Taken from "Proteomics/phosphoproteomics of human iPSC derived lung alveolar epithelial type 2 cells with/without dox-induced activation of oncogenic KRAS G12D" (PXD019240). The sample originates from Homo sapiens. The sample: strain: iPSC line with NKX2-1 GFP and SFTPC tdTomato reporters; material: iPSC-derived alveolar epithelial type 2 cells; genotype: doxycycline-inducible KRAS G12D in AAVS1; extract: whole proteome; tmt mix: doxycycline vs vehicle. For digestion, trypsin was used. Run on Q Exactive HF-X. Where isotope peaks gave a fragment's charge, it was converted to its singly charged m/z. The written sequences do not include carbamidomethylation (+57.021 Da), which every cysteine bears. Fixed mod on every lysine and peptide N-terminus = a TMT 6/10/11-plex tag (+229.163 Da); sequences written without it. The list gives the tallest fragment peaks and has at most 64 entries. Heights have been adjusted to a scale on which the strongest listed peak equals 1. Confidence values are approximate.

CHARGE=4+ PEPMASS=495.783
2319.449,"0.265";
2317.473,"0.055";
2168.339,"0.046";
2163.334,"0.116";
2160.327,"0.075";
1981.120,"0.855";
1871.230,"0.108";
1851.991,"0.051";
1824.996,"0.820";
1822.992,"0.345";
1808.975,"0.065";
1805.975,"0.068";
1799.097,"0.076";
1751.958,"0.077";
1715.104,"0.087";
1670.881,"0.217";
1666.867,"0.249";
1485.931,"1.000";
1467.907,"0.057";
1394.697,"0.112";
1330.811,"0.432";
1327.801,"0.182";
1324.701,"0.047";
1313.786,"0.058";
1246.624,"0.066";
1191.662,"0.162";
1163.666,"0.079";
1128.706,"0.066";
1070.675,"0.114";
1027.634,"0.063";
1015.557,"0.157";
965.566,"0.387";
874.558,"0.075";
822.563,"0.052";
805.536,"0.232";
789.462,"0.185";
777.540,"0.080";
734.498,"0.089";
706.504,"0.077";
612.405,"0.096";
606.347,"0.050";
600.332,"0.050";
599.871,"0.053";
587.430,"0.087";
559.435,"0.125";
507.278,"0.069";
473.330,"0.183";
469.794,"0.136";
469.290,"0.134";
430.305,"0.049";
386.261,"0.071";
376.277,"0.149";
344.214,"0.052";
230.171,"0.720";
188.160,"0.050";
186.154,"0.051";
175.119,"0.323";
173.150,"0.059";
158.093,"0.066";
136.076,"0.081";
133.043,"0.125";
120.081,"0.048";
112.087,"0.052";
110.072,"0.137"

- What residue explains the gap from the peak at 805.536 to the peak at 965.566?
  The observed gap, 160.030, agrees with the residue mass of cysteine (C) with carbamidomethylation, 160.031.

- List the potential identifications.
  {"KFACPECPKR": "99%"}

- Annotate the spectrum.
  112.087 is Imm-R-NH3, 120.081 is Imm-F, 133.043 is Imm-C(cam), 158.093 is y1-NH3, 175.119 is y1, 230.171 is tag ion, 559.435 is a1, 587.430 is b1, 612.405 is y3-NH3, 706.504 is a2, 734.498 is b2, 777.540 is a3, 789.462 is y4, 805.536 is b3, 965.566 is b4, 1015.557 is y6, 1163.666 is a6, 1191.662 is b6, 1246.624 is y8

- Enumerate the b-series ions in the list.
  b1, b2, b3, b4 and b6.